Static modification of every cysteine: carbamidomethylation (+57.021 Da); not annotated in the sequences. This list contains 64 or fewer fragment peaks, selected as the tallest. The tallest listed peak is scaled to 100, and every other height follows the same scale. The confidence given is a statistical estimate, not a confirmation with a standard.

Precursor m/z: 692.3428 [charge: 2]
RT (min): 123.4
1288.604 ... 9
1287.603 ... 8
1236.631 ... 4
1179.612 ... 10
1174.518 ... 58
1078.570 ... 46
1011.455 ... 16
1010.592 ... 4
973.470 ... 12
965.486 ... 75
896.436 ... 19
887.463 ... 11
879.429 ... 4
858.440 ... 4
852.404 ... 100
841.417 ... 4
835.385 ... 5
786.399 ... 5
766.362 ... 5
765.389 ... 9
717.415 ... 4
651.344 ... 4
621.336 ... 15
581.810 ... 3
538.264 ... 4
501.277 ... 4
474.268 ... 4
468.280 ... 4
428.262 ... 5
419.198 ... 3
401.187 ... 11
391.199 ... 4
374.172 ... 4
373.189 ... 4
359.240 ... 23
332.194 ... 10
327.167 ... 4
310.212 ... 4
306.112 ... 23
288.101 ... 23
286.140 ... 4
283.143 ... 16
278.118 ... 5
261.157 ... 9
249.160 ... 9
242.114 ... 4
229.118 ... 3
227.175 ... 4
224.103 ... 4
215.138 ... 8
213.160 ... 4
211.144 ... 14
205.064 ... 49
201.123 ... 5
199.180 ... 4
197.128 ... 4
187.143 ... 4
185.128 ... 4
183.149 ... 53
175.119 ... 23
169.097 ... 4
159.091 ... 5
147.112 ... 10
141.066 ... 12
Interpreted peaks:
175.119 y1 +R
359.240 y3 +AI
474.268 y4 +D
621.336 y5 +F
852.404 y7 +CA
965.486 y8 +L
1078.570 y9 +L
1179.612 y10 +T
1236.631 y11 +G
205.064 b2 +M[Oxidation]G
306.112 b3 +T
419.198 b4 +L
141.066 b2-CH4SO
242.114 b3-CH4SO
288.101 b3-H2O
401.187 b4-H2O
468.280 b5-CH4SO
278.118 a3
391.199 a4
185.128 int. AI
187.143 int. TL-CO
197.128 int. TL-H2O
199.180 int. LL-CO
215.138 int. TL
227.175 int. LL
Top hit: M[Oxidation]GTLLCAFDAIR (near certain)
Calculated mass: 1382.6686 Da; Error: +1.7 ppm; Matched intensity: 56%; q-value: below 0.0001

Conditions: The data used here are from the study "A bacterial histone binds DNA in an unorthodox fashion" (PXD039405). enzyme=trypsin. Fragmentation used: HCD.